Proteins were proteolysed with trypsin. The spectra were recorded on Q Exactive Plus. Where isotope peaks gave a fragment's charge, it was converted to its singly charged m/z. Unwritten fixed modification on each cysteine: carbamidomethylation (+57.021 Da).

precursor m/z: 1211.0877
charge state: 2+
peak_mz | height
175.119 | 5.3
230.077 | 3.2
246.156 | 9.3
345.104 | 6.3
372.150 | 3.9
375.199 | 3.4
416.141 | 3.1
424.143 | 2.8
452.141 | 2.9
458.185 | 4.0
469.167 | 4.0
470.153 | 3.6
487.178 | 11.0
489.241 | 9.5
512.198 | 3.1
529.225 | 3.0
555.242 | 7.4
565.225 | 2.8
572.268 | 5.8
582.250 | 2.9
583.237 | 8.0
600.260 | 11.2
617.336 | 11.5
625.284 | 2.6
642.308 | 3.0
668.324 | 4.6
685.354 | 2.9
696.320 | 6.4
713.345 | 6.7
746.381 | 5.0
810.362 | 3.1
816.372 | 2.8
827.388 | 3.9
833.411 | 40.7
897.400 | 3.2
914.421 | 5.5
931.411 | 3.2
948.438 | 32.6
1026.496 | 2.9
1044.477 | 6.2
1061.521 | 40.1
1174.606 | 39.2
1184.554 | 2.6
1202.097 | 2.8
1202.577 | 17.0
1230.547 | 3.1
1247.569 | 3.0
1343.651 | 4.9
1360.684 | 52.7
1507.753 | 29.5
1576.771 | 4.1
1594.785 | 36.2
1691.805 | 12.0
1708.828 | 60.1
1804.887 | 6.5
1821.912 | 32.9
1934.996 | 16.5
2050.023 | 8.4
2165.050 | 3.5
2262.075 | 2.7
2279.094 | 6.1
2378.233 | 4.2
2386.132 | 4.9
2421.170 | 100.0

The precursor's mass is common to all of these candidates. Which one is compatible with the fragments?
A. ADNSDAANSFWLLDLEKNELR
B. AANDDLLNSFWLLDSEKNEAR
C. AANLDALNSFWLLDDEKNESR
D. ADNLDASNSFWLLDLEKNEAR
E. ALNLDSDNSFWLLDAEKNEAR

Answer B: AANDDLLNSFWLLDSEKNEAR.

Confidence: 99%
Labelled peaks: 175.12 y1, 230.08 int. ND, 246.16 y2, 345.10 int. NDD, 372.15 b4, 375.20 y3, 416.14 int. ANDD, 458.19 int. NDDL, 469.17 b5-H2O, 470.15 b5-NH3, 487.18 b5, 489.24 y4, 572.27 a6, 582.25 b6-H2O, 583.24 b6-NH3, 600.26 b6, 617.34 y5, 685.35 a7, 696.32 b7-NH3, 713.35 b7, 746.38 y6, 810.36 b8-NH3, 827.39 b8, 833.41 y7, 897.40 b9-NH3, 914.42 b9, 931.41 y8-NH3, 948.44 y8, 1061.52 y9, 1174.61 y10, 1202.58 precursor-NH3 2+, 1230.55 b11-NH3, 1247.57 b11, 1360.68 y11, 1507.75 y12, 1576.77 y13-H2O, 1594.79 y13, 1691.81 y14-NH3, 1708.83 y14, 1804.89 y15-NH3, 1821.91 y15, 1935.00 y16, 2050.02 y17, 2165.05 y18, 2262.08 y19-NH3, 2279.09 y19, 2421.17 precursor